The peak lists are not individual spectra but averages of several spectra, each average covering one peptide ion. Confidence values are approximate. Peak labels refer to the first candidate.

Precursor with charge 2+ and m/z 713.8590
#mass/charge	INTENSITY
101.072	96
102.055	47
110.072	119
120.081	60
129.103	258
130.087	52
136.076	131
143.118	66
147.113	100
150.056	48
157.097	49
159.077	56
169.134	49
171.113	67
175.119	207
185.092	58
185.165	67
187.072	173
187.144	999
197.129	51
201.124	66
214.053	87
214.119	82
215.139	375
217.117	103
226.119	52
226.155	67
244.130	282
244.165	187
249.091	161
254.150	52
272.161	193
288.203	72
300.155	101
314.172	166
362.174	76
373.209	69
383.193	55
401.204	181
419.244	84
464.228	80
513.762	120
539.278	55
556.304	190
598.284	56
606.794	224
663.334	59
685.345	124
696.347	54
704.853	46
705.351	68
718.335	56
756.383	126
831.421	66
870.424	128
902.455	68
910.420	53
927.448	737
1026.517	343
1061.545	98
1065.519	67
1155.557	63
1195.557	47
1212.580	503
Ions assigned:
- y(1), 175.119
- y(2), 288.203
- y(3), 419.244
- y(4), 556.304
- y(5), 685.345
- y(6), 756.383
- y(7), 870.424
- y(8), 927.448
- y(8)^2, 464.228
- y(9), 1026.517
- y(9)^2, 513.762
- y(10), 1155.557
- y(11), 1212.580
- y(11)^2, 606.794
- y(12)^2, 663.334
- b(2), 215.139
- b(3), 272.161
- b(4), 401.204
- y(8)-17, 910.420
- y(11)-17, 1195.557
- y(11)-17^2, 598.284
- b(2)-18, 197.129
- b(3)-18, 254.150
- b(4)-18, 383.193
- b(6)-18, 539.278
- a(2), 187.144
- a(3), 244.165
- a(4), 373.209
- parent-18^2, 704.853
- parent-17^2, 705.351
- int VG-28, 129.103
- int LG-28, 143.118
- int VG, 157.097
- int GE-28, 159.077
- int LG, 171.113
- int GE, 187.072
- int LGE, 300.155
- immonium E, 102.055
- immonium H, 110.072
Call: TLGEVGNAEHMLR (confidence 99%)
Modifications: none | Molecular formula: C59H99N19O20S | Monoisotopic mass: 1425.7034 Da | Bond coverage: 12 of 12 | From protein: Large ribosomal subunit protein uL2 (rplB, P60422) | Protein positions: 191-203

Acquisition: Species: Escherichia coli. How were the ions fragmented? By HCD.